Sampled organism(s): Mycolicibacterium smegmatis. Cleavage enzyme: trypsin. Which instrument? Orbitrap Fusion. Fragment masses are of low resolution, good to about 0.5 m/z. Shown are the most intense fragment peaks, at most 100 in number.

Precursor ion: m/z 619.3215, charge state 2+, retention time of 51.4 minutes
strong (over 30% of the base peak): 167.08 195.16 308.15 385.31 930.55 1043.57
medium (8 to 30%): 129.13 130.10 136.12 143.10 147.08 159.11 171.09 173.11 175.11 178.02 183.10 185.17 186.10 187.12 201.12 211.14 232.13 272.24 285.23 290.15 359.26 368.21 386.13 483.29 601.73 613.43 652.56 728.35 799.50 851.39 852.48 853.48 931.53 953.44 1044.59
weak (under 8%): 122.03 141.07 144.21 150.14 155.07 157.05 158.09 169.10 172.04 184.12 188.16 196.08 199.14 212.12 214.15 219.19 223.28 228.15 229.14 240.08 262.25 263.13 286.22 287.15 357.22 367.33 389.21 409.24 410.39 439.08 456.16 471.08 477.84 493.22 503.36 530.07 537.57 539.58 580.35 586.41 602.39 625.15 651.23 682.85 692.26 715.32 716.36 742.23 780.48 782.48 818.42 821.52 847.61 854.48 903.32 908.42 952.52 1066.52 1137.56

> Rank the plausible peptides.
GHLMADIDPLR 99%

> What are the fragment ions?
mz,ion
175.11,y1+
385.31,y3+
613.43,y5+
728.35,y6+
799.50,y7+
930.55,y8+
1043.57,y9+
195.16,b2+
308.15,b3+
853.48,b8+
367.33,y3-H2O+
368.21,y3-NH3+
483.29,y4-NH3+
782.48,y7-NH3+
290.15,b3-H2O+
167.08,a2+
386.13,y3+ isotope
854.48,b8+ isotope
931.53,y8+ isotope
1044.59,y9+ isotope

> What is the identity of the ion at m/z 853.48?
The ion at m/z 853.48 is b8+, corresponding to the first 8 residues (GHLMADID), charge 1+.

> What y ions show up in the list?
y1, y3, y5, y6, y7, y8 and y9.